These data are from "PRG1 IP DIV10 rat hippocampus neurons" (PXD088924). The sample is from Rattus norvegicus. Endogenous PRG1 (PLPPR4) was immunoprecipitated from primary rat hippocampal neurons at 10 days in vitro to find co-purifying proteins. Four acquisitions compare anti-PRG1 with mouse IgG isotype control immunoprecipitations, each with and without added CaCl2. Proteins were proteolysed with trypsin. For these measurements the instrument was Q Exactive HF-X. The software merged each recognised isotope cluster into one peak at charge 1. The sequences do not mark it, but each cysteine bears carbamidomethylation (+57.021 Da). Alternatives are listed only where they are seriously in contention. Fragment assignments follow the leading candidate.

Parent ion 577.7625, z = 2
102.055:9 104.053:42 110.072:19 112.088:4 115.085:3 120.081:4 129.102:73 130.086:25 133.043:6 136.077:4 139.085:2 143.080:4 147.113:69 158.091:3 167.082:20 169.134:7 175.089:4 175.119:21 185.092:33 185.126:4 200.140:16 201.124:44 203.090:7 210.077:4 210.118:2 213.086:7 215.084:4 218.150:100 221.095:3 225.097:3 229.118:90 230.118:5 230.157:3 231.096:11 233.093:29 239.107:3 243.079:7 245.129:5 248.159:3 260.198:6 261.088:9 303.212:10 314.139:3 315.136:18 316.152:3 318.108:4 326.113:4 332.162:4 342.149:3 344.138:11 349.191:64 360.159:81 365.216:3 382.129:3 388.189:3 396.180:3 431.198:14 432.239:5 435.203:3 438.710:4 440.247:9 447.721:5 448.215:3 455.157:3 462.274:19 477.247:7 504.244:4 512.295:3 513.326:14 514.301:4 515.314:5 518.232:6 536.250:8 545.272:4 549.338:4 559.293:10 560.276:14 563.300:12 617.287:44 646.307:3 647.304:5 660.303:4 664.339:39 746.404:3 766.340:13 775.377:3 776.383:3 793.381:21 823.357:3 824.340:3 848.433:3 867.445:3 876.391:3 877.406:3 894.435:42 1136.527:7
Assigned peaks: y1 +K (147.113), y2 +R (303.212), y4 +ME (563.300), y5 +T (664.339), y6 +E (793.381), y7 +T (894.435), y7++ (447.721), b2 +EM (261.088), y1-H2O (129.102), y1-NH3 (130.086), y6-H2O (775.377), y6-H2O++ (388.189), y7-NH3 (877.406), y7-H2O++ (438.710), y8-H2O++ (504.244), b2-H2O (243.079), a1 (102.055), a2 (233.093), imm(M) (104.053), imm(R-NH3) (112.088)
Proposed sequence: EMTETMERK
How sure: 99%
Formula: C45H79N13O18S2 | Theoretical neutral mass: 1153.5107 Da | Error: -0.3 ppm | Matched intensity: 32% | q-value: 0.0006 | Protein's organism: Rattus norvegicus | Precursor neutral mass: 1153.510 Da | Residues whose order the peaks leave open: E1-M2, M6-E7